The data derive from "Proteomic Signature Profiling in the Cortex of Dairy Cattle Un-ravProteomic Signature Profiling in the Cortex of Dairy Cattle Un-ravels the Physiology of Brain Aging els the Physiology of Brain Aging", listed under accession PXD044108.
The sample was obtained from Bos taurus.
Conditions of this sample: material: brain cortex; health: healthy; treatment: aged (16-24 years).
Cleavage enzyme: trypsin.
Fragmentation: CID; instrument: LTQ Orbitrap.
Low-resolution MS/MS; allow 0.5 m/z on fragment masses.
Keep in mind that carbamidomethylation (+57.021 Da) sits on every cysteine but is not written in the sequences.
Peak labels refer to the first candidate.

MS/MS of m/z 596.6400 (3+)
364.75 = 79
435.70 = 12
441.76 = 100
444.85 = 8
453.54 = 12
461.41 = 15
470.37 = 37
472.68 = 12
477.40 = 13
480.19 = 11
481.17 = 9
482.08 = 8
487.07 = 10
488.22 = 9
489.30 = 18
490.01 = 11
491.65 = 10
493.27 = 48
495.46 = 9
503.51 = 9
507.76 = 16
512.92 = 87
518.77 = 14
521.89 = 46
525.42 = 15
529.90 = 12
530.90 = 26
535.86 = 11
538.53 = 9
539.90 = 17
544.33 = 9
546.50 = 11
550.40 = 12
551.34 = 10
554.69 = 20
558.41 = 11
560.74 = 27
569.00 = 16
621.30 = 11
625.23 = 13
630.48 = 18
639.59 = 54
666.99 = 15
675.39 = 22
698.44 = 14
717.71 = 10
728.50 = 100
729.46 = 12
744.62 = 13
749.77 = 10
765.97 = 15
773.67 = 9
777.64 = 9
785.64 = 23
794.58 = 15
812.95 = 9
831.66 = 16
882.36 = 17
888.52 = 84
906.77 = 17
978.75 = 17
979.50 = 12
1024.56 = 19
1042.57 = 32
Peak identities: y8^2+ 364.75; y10^2+ 441.76; y11^2+ 470.37; y5 477.40; b12-H2O^2+ 521.89; b12^2+ 530.90; y15^2+ 639.59; y16^2+ 717.71; y8 728.50; y8 M+1 729.46; y17^2+ 765.97; y9 785.64; y18^2+ 794.58
Peptide call: EAGPRPPGSGPGPGPTTGAK
Est. probability: 0.90
Mods: none
Formula: C76H122N24O26
Theoretical neutral mass: 1786.8962 Da
Intensity explained: 38%
Backbone bonds with an ion: 9 of 19
Protein: Bassoon presynaptic cytomatrix protein (BSN, E1BMN9)
Organism: Bos taurus
Measured neutral mass: 1786.898 Da
Residues the ladder does not order: E1-A2, P6-S9, P13-P15, T16-K20